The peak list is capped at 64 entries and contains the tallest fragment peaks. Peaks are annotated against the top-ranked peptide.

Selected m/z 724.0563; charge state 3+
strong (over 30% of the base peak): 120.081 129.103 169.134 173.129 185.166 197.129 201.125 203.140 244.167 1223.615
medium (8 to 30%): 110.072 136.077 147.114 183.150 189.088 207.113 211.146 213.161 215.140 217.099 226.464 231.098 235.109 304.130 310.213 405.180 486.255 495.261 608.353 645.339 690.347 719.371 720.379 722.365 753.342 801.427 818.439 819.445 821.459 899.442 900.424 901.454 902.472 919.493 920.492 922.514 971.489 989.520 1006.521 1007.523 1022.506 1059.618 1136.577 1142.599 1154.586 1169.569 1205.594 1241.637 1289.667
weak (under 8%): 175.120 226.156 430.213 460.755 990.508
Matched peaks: Imm-F = 120.081, y1-H2O = 129.103, a2 = 185.166, y2 = 244.167, Imm-Y = 136.077, y8 = 922.514, b3 = 310.213, y10 = 1142.599, b2 = 213.161, Imm-H = 110.072, y5 = 608.353, y11 = 1289.667, y11^2+ = 645.339, y1 = 147.114, y7 = 821.459, y2-H2O = 226.156
Likeliest peptide: VIPVITEEFGYTNVHQVPK
Confidence: 0.99
Backbone bonds with an ion: 9 of 18; Taxon: Triticum aestivum; Order not fixed by the main ion series: V1-I2, V4-E8, G10-Y11, N13-V14, H15-V17

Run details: Cleavage enzyme: trypsin. The experiment used HCD for fragmentation.